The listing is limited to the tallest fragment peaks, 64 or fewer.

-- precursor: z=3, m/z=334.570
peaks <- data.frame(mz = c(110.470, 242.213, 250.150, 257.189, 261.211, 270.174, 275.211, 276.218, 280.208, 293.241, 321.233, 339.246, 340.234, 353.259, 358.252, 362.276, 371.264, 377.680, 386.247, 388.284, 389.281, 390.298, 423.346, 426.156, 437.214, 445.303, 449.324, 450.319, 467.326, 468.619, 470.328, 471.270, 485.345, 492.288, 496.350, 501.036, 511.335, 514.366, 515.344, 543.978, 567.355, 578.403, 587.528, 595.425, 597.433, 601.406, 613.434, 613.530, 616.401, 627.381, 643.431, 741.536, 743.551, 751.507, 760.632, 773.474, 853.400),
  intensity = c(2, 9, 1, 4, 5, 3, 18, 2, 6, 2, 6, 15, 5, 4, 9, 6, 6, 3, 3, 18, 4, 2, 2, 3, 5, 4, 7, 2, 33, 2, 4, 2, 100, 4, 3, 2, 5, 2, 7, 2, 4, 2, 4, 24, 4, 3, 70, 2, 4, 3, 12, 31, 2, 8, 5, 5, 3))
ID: IFKKPLKK [0.80]
Peak identities: y2 = 275.211, y6^2 = 371.264, y4 = 485.345, y5 = 613.434, y6 = 741.536

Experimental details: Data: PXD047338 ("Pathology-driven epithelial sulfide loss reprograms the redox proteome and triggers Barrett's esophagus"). Material from Homo sapiens was analysed. Recorded for this sample: material: esophageal biopsy. The digesting enzyme was trypsin. Data acquired on timsTOF Pro 2.